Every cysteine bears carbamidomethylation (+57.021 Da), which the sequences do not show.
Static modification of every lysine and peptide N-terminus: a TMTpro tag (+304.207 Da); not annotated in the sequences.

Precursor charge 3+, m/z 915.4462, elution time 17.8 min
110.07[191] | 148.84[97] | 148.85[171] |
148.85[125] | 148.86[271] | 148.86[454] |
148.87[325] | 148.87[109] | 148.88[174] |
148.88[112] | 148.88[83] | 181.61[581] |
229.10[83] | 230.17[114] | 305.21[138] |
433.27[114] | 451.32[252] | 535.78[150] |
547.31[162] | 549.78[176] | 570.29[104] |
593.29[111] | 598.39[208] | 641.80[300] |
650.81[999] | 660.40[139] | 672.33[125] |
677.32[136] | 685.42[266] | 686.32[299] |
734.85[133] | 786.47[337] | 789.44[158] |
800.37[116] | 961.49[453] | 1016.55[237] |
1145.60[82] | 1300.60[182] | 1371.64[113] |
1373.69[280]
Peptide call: QNLEGDHSDAPMETETSFK
Probability: 99%
Runners-up: none close
Modifications: only the fixed ones; Monoisotopic mass: 2743.3256 Da; Backbone bonds with an ion: 16 of 18; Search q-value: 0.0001; Species: Homo sapiens; Measured neutral mass: 2743.317 Da; Order taken from the database: G5-D6, T14-E15
Explained peaks: 110.07 -> Imm-H | 229.10 -> internal PM | 305.21 -> intact tag | 433.27 -> b1 | 451.32 -> y1 | 547.31 -> b2 | 549.78 -> b7++ | 593.29 -> b8++ | 598.39 -> y2 | 641.80 -> b9-H2O++ | 650.81 -> b9++ | 660.40 -> b3 | 677.32 -> b10-H2O++ | 685.42 -> y3 | 686.32 -> b10++ | 734.85 -> b11++ | 786.47 -> y4 | 789.44 -> b4 | 800.37 -> b12++ | 961.49 -> b6 | 1016.55 -> y6 | 1145.60 -> y7 | 1300.60 -> b9 | 1371.64 -> b10 | 1373.69 -> y9

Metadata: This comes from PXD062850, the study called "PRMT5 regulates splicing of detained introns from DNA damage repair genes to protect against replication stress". Species sampled: Homo sapiens. Conditions of this sample: material: Merkel cell carcinoma cells. The proteins had been digested by trypsin. Measured on Orbitrap Eclipse (HCD).